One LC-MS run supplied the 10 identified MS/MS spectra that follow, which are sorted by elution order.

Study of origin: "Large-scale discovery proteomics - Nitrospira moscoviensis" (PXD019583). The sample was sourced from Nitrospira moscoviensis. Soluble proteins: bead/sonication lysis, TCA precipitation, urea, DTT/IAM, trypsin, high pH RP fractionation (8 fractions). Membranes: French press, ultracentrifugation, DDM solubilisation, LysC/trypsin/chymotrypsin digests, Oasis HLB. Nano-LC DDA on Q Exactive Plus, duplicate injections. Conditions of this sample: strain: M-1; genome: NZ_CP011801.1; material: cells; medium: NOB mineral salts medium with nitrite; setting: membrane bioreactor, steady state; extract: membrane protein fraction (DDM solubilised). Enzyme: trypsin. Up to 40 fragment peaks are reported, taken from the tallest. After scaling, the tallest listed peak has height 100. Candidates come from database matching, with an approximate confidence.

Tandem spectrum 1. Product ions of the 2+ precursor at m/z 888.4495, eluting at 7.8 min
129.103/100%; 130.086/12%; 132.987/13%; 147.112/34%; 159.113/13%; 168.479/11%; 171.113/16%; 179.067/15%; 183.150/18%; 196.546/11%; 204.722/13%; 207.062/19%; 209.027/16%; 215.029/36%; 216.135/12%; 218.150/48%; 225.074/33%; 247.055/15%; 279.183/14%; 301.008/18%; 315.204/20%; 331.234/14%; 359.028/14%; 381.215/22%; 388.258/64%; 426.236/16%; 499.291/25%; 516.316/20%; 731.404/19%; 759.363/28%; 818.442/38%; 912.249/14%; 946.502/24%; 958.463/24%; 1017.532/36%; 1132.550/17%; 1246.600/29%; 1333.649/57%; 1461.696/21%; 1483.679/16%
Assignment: KSVQSGGDAQSSQQGLAK - 99%
Peak assignments: 129.10 y1-H2O, 130.09 y1-NH3, 147.11 y1, 171.11 int. GL, 216.14 b2, 218.15 y2, 315.20 b3, 331.23 y3, 388.26 y4, 426.24 b4-NH3, 499.29 y5-NH3, 516.32 y5, 731.40 y7, 759.36 b8, 818.44 y8, 946.50 y9, 958.46 b10, 1017.53 y10, 1132.55 y11, 1246.60 y13, 1333.65 y14, 1461.70 y15

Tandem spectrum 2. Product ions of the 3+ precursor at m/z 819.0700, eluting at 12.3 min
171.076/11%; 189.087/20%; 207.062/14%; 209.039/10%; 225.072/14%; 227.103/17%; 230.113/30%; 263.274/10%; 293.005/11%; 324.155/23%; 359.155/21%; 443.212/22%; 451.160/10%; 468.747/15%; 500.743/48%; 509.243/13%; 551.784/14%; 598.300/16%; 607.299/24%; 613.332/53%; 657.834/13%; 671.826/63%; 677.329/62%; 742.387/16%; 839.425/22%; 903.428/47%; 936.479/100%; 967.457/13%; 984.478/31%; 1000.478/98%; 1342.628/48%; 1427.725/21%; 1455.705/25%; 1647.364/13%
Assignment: TSTSGTRHGVTQELPPEPASM[Oxidation]QK - 90%
Peak assignments: 171.08 b2-H2O, 189.09 b2, 227.10 int. PE, 230.11 int. TQ, 324.16 int. PPE, 359.16 b4-H2O, 443.21 b9++, 468.75 y9-CH4SO++, 500.74 y9++, 509.24 y4, 598.30 b12-H2O++, 607.30 b12++, 613.33 y6-CH4SO, 671.83 b13++, 677.33 y6, 839.43 y8-CH4SO, 903.43 y8, 936.48 y9-CH4SO, 967.46 b10-NH3, 984.48 b10, 1000.48 y9, 1342.63 b13, 1427.73 a14, 1455.71 b14

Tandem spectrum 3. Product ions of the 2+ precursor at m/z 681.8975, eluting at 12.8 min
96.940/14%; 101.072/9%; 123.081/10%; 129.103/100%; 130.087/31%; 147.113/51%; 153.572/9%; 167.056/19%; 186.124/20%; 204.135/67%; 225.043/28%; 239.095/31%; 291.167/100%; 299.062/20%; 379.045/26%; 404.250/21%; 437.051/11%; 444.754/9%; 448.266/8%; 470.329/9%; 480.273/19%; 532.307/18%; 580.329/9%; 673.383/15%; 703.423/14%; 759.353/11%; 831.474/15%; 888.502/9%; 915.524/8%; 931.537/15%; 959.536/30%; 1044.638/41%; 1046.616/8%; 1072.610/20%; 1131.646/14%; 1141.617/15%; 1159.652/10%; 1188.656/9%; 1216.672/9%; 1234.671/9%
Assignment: KYRAALQGALSGK - 99%
Peak assignments: 101.07 imm. Q, 129.10 y1-H2O, 130.09 y1-NH3, 147.11 y1, 186.12 y2-H2O, 204.14 y2, 291.17 y3, 404.25 y4, 444.75 b8++, 448.27 b3, 480.27 b9++, 532.31 y6, 580.33 b11++, 673.38 parent-NH3++, 703.42 b6, 831.47 b7, 888.50 b8, 915.52 y10, 959.54 b9, 1072.61 b10, 1159.65 b11, 1216.67 b12, 1234.67 y12

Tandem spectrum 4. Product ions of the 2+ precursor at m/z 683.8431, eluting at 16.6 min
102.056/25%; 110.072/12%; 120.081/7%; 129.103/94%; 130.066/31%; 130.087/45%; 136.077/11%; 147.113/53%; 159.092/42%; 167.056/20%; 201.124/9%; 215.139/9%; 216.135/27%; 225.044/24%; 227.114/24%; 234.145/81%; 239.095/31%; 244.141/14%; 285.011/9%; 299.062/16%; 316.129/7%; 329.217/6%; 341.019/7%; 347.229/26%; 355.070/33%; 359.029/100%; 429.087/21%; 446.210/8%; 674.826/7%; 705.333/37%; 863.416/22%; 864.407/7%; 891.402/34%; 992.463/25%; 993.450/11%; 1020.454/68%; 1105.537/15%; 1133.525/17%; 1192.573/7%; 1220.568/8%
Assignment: SRYPSNWELSK - 99%
Peak assignments: 102.06 imm. E, 129.10 y1-H2O, 130.09 y1-NH3, 136.08 imm. Y, 147.11 y1, 159.09 imm. W, 201.12 int. LS, 216.14 y2-H2O, 227.11 b2-NH3, 234.15 y2, 244.14 b2, 316.13 int. WE, 329.22 y3-H2O, 347.23 y3, 446.21 b7++, 705.33 b6, 863.42 a7, 891.40 b7, 992.46 a8, 1020.45 b8, 1105.54 y9-H2O, 1192.57 a10, 1220.57 b10

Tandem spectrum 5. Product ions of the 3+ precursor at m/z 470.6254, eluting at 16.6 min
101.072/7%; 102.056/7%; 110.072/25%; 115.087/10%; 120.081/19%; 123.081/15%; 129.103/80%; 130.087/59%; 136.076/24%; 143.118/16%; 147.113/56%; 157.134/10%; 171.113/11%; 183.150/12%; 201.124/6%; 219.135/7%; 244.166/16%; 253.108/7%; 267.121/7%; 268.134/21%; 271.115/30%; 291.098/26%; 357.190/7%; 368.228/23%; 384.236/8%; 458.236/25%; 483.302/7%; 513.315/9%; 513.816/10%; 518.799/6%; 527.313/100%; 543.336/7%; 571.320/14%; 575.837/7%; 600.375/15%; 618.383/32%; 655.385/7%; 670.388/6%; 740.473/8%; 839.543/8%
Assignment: RAETIVLRNPLK - 99%
Peak assignments: 102.06 imm. E, 129.10 y1-H2O, 130.09 y1-NH3, 147.11 y1, 357.19 b3, 384.24 int. LRN, 458.24 b4, 483.30 int. VLRN, 518.80 b9-NH3++, 527.31 b9++, 571.32 b5, 575.84 b10++, 618.38 y11-H2O++, 670.39 b6, 740.47 y6, 839.54 y7

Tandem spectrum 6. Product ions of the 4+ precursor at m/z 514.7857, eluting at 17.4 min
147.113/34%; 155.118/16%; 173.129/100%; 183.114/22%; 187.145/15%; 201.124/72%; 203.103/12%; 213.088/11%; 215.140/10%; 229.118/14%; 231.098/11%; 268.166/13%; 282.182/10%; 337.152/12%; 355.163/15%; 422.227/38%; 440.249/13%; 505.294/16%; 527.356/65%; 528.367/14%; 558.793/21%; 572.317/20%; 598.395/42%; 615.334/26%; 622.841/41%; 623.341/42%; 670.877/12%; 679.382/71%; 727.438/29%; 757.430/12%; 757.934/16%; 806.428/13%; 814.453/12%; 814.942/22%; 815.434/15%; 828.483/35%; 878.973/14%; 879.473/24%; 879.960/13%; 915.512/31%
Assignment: VTVENGVLTLQGERRQEK - 90%
Peak assignments: 147.11 y1, 173.13 a2, 183.11 b2-H2O, 187.15 int. LT-CO, 201.12 b2, 215.14 int. LT, 229.12 int. VE, 282.18 b3-H2O, 572.32 y9++, 622.84 y10++, 623.34 y10++ isotope, 679.38 y11++, 757.43 y13++, 757.93 y13++ isotope, 814.45 y14++, 878.97 y15++, 879.47 y15++ isotope

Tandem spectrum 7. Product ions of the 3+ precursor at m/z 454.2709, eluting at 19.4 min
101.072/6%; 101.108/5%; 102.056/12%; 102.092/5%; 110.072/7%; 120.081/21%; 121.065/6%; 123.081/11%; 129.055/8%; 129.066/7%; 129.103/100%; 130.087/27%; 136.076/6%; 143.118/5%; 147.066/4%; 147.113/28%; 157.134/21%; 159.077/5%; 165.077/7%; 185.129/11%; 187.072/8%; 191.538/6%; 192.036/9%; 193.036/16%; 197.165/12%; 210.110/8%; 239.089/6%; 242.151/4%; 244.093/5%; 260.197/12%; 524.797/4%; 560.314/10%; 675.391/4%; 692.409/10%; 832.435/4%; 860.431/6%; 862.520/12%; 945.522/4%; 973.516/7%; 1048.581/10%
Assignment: KLAGEGLFRELK - 99%
Peak assignments: 101.11 a1, 102.06 imm. E, 120.08 imm. F, 129.10 y1-H2O, 130.09 y1-NH3, 147.11 y1, 242.15 int. LAG, 244.09 int. GEG, 260.20 y2, 524.80 y9++, 560.31 y10++, 675.39 y5-NH3, 692.41 y5, 862.52 y7, 1048.58 y9

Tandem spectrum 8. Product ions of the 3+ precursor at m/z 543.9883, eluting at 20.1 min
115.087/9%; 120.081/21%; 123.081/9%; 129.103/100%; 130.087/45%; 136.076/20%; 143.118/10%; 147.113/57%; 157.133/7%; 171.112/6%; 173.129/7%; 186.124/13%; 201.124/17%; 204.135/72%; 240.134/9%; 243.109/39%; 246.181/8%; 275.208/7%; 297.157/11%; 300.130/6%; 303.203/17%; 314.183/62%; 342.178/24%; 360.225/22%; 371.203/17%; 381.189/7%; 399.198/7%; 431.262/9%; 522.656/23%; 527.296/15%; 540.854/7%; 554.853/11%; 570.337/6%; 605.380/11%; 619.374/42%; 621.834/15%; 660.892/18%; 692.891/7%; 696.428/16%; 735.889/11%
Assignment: RTGIAAVRIAVEM[Oxidation]VK - 90%
Peak assignments: 129.10 y1-H2O, 130.09 y1-NH3, 147.11 y1, 246.18 y2, 522.66 parent-CH4SO+++, 554.85 b11++, 570.34 b6, 619.37 b12++, 692.89 b13++

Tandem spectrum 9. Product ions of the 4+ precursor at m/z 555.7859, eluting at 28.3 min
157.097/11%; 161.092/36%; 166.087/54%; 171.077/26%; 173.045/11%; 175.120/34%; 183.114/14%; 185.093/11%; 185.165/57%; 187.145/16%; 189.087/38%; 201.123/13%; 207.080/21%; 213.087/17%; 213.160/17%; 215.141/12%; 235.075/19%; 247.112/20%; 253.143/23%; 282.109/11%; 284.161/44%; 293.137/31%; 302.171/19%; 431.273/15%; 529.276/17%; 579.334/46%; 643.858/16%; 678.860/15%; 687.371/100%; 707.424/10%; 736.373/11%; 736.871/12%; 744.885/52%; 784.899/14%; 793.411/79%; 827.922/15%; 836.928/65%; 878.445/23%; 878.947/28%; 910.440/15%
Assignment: STLVM[Oxidation]SPDSEFFRYLKQR - 99%
Peak assignments: 157.10 int. SP-CO, 161.09 a2, 171.08 b2-H2O, 175.12 y1, 185.09 int. SP, 185.17 int. LV-CO, 187.15 int. TL-CO, 189.09 b2, 207.08 int. M[Oxidation]S-CO, 213.09 int. PD, 213.16 int. LV, 215.14 int. TL, 235.08 int. M[Oxidation]S, 247.11 int. VM[Oxidation], 284.16 b3-H2O, 302.17 b3, 431.27 y3, 529.28 y12+++, 579.33 y8++, 643.86 y9++, 678.86 y10-NH3++, 687.37 y10++, 707.42 y5, 736.37 y11-NH3++, 736.87 y11-NH3++ isotope, 744.89 y11++, 784.90 y12-NH3++, 793.41 y12++, 827.92 y13-H2O++, 836.93 y13++, 878.45 y14-CH4SO++, 878.95 y14-CH4SO++ isotope, 910.44 y14++

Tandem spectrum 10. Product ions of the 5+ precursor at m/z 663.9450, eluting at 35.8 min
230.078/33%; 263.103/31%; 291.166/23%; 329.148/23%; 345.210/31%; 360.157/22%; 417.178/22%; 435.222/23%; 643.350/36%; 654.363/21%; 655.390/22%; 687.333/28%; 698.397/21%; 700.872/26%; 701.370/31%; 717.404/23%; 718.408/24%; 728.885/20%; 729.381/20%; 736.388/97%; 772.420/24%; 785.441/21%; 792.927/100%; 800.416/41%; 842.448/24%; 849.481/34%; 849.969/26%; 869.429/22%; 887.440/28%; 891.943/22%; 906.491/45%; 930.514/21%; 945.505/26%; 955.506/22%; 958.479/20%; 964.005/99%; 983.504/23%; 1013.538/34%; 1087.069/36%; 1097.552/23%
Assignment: M[Oxidation]NARPTISAGQFVDNLLATGRYTFTRAEAK - 90%
Peak assignments: 230.08 int. DN, 329.15 int. VDN, 435.22 b8-H2O++, 687.33 b6, 700.87 y12++, 701.37 y12++ isotope, 736.39 y13++, 792.93 y14++, 800.42 b7, 849.48 y15++, 869.43 b8-H2O, 887.44 b8, 906.49 y16++, 955.51 y17-NH3++, 958.48 b9, 964.01 y17++, 1013.54 y18++, 1087.07 y19++